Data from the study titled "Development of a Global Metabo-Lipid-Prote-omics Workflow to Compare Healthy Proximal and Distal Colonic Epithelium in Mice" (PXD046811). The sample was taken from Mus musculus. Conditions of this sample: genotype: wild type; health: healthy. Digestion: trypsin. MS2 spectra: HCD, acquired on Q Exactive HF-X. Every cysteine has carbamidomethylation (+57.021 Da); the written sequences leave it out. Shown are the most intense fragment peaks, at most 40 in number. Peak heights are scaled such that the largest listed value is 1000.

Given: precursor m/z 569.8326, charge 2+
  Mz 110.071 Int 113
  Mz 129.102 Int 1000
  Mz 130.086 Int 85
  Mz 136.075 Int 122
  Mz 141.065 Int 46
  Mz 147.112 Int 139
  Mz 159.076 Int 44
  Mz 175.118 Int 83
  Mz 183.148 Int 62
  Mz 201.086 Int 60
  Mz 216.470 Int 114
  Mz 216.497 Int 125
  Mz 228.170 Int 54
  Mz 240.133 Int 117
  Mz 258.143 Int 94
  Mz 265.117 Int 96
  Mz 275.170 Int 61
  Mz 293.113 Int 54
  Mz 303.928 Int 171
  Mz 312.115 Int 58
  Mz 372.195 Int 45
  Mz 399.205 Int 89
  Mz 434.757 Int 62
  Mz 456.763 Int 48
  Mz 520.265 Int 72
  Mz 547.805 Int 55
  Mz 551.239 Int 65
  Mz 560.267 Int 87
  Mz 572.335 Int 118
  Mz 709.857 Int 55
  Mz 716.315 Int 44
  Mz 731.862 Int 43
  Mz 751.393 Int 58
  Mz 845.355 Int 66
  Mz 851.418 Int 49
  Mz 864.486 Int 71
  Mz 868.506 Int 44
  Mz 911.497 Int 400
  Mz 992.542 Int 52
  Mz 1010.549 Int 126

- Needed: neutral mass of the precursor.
  The neutral mass is 1137.651 Da, from (m/z − 1.00728) × 2.

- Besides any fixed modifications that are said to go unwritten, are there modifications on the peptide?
  Negative.

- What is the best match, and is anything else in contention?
  KVGPANPSLQK
Reliability: 99%

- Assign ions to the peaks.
  129.102 -> y1-H2O, 911.497 -> y9, 147.112 -> y1, 1010.549 -> y10, 572.335 -> y5, 258.143 -> y2-NH3, 130.086 -> y1-NH3, 864.486 -> b9, 275.170 -> y2, 751.393 -> b8, 228.170 -> b2, 992.542 -> b10